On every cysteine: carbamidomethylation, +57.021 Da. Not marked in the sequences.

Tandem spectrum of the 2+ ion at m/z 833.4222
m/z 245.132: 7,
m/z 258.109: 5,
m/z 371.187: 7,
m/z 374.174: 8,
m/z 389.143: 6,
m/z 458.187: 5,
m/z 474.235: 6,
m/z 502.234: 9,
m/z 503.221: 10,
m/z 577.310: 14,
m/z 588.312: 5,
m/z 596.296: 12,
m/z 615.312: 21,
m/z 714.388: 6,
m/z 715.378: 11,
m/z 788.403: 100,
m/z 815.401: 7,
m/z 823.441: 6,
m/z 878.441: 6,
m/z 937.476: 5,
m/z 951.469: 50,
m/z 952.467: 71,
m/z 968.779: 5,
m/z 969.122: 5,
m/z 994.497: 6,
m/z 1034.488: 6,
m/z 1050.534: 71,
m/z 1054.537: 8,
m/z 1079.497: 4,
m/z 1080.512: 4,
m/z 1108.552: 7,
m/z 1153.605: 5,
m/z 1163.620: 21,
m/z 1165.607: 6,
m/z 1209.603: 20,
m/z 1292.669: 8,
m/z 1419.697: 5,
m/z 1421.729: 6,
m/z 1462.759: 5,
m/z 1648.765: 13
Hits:
1. LMEQLVYPNPAAYR via the M+1 peak (medium, 75%)
2. LMEQ(+0.98)LVYPNPAAYR (very low, 15%)
The 1 Da shift has two readings: isotope or deamidation.
Identified fragments for the first candidate: 245.132 (b2); 258.109 (EQ internal); 374.174 (b3); 474.235 (a4); 502.234 (b4); 577.310 (y5); 615.312 (b5); 714.388 (b6); 788.403 (y7); 951.469 (y8); 952.467 (y8 iso1); 1050.534 (y9); 1163.620 (y10)

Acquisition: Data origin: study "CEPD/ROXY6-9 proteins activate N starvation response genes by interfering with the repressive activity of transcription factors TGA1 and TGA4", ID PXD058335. The sample was sourced from Arabidopsis thaliana. Conditions of this sample: strain: Col-0; material: root; treatment: biotin 150 µM, 1 h; extract: streptavidin pull-down of biotinylated proteins. Digestion of the proteins employed trypsin. Acquisition was done on Q Exactive HF. Fragments with a clear isotope pattern were recalculated as singly charged ions.